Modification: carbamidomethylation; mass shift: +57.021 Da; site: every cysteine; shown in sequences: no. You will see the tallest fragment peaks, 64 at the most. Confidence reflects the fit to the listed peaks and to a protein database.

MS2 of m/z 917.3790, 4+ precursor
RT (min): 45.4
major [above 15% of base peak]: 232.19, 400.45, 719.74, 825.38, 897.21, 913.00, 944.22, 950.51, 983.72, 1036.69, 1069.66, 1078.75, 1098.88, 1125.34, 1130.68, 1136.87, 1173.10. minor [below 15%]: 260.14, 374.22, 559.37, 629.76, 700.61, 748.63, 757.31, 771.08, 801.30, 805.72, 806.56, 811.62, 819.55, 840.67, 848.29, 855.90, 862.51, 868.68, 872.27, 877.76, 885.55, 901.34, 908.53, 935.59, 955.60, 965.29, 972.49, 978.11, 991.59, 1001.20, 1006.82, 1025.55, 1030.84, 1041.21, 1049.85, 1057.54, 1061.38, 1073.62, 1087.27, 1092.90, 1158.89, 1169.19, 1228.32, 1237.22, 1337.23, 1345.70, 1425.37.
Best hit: CVNGQCVCSEGFLGPDCGEVRCPNDCHNRGR (99%)
Modifications: only the fixed ones
Mass error: +0.3 ppm
Matched intensity: 67%
Bond coverage: 15 of 30
Protein's organism: Pogona vitticeps
Peak labels:
1136.87	y29+++
950.51	y24+++
1098.88	y28+++
983.72	y25+++
944.22	y15++
897.21	y23+++
825.38	y21+++
1078.75	y18++
1130.68	y29-H2O+++
719.74	y18+++
232.19	y2
913.00	precursor-H2O++++
400.45	y6++
1069.66	y18-H2O++
1125.34	y9
757.31	y19+++
1073.62	y27-H2O+++
700.61	y17+++
260.14	b2
1237.22	y21++
771.08	y12++
374.22	b3
801.30	b7-NH3
1425.37	y24++
559.37	b5

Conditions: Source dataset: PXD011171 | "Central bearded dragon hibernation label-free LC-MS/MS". organism=Pogona vitticeps. The digestion used trypsin. Acquisition instrument: Orbitrap Fusion Lumos. Expect fragment mass errors of up to 0.5 m/z.